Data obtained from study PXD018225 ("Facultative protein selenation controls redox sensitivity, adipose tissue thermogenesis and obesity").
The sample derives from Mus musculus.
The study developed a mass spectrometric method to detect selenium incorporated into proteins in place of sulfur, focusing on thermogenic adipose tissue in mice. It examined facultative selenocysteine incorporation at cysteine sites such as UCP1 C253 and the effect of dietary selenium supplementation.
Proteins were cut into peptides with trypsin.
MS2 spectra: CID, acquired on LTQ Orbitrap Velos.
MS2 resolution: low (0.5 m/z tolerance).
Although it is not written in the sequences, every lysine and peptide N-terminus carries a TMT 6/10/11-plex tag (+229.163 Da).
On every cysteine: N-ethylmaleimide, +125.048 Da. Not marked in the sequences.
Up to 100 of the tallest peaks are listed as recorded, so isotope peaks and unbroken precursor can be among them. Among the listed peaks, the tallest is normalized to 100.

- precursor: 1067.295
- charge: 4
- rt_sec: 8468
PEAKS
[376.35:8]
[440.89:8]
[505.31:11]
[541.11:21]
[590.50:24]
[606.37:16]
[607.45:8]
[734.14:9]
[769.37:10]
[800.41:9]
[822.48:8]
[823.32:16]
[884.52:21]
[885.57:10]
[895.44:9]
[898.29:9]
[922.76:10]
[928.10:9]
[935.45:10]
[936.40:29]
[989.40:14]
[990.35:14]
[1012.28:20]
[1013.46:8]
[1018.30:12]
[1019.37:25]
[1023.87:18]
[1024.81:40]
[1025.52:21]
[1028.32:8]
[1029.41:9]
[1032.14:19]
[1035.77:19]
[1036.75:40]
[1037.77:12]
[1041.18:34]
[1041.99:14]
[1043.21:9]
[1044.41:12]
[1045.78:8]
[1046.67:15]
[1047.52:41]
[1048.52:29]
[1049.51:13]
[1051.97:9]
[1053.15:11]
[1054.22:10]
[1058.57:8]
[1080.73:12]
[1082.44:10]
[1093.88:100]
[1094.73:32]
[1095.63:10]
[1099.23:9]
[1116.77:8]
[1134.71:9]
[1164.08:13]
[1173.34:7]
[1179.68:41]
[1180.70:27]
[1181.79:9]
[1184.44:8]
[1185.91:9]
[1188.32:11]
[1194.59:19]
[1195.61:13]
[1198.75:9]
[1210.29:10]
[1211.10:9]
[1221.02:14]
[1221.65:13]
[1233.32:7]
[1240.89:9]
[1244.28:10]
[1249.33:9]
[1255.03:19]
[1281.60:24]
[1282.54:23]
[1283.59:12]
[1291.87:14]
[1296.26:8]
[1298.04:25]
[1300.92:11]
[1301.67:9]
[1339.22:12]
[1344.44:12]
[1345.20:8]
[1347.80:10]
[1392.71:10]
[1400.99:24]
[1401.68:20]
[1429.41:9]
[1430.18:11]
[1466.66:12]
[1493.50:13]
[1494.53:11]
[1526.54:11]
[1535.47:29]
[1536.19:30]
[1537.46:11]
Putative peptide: ELILTVLSVPPHEADNLDPSDDSLGQSFYDYTEK
Confidence: high
Other possibilities: -
Formula: C185[13C]8H295N41[15N]2O65
Calculated monoisotopic mass: 4265.1309 Da
Matched intensity: 38%
Backbone bonds with an ion: 15 of 33
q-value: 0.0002
Organism: Mus musculus
Order taken from the database: E1-V9, P10-D15, N16-D18, P19-S20, G25-Q26
Identified fragments: 376.35 (y1+) | 505.31 (y2+) | 606.37 (y3+) | 769.37 (y4+) | 884.52 (y5+) | 1047.52 (y6+) | 1194.59 (y7+) | 1281.60 (y8+) | 1466.66 (y10+) | 1041.18 (y16++) | 1535.47 (y25++) | 922.76 (b15++) | 1093.88 (b18++) | 1185.91 (b20++) | 1300.92 (b22++) | 1344.44 (b23++) | 1400.99 (b24++) | 1493.50 (b26++) | 1296.26 (y21-H2O++) | 1184.44 (y30-H2O+++) | 1080.73 (b8-H2O+) | 1179.68 (b9-H2O+) | 1429.41 (b25++ or y23-H2O++) | 607.45 (y3+ M+1) | 885.57 (y5+ M+1) | 1048.52 (y6+ M+1) | 1180.70 (b9-H2O+ M+1) | 1195.61 (y7+ M+1) | 1282.54 (y8+ M+1)